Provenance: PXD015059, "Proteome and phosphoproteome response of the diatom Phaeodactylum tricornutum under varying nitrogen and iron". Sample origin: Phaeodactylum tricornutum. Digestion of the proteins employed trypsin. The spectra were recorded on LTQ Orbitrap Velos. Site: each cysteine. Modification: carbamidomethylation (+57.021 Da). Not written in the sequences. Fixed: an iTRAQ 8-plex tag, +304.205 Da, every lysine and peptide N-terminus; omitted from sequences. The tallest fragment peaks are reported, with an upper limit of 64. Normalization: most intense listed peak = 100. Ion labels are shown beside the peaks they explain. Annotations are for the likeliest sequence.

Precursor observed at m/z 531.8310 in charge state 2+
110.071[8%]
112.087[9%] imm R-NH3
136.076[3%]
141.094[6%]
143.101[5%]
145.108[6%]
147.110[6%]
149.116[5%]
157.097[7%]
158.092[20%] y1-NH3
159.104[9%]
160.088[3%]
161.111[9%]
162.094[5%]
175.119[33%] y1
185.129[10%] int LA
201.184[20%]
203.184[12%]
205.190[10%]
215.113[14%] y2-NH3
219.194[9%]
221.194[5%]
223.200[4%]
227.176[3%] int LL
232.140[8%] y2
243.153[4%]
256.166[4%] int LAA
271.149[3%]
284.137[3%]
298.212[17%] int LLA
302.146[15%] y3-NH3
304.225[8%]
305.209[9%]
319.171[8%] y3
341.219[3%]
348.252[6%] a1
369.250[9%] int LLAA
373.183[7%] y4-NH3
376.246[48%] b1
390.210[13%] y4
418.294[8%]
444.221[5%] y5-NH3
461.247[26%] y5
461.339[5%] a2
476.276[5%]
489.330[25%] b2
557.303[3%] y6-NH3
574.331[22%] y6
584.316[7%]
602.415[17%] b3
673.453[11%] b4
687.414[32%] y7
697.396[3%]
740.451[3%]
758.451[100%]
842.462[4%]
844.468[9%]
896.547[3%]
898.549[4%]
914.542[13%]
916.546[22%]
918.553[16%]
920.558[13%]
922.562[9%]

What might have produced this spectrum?
- ALLAASGR (99%)